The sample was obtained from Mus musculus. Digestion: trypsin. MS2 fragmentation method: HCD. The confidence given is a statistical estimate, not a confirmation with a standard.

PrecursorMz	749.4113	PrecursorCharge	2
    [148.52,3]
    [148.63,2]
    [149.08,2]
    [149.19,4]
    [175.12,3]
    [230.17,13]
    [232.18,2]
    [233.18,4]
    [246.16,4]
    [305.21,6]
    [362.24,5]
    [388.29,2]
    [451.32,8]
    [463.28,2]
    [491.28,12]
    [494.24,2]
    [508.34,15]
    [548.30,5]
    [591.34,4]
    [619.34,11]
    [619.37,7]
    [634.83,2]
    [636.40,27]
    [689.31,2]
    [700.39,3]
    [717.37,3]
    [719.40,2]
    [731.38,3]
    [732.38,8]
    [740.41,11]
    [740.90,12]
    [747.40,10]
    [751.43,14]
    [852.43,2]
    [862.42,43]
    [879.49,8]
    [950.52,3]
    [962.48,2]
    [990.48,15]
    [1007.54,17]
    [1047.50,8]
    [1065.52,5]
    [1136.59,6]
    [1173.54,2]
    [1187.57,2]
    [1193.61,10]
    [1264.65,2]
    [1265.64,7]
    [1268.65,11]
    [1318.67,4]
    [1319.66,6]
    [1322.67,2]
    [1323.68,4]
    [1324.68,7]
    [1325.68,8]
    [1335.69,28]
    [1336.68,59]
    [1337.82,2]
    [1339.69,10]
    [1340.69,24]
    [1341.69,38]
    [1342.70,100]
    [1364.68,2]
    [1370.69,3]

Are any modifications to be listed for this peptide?
Yes, namely a TMTpro tag on the N-terminus, deamidation on N6 and a TMTpro tag on K9.

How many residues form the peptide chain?
It contains 9 residues.

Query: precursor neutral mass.
(m/z − 1.00728) × 2 = 1496.808 Da.

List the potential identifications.
#1 (tmtpro)-GEGAQN(deam)QGK(tmtpro) (confident, 99%)

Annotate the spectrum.
tag ion 305.21, b1 362.24, y1 451.32, a2 463.28, b2 491.28, y2 508.34, b3 548.30, a4 591.34, b4 619.34, y3-NH3 619.37, y3 636.40, a5 719.40, precursor-H2O++ 740.41, precursor-NH3++ 740.90, b5 747.40, y4 751.43, b6 862.42, y5 879.49, y6 950.52, a7 962.48, b7 990.48, y7 1007.54, b8 1047.50, y8 1136.59

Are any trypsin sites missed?
Missed cleavages: none.

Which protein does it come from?
Ribosome-binding protein 1 (Rrbp1, Q99PL5), residues 211 to 219.

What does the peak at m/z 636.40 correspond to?
It is y3 at m/z 636.40: the last 3 residues (QGK), charge 1+.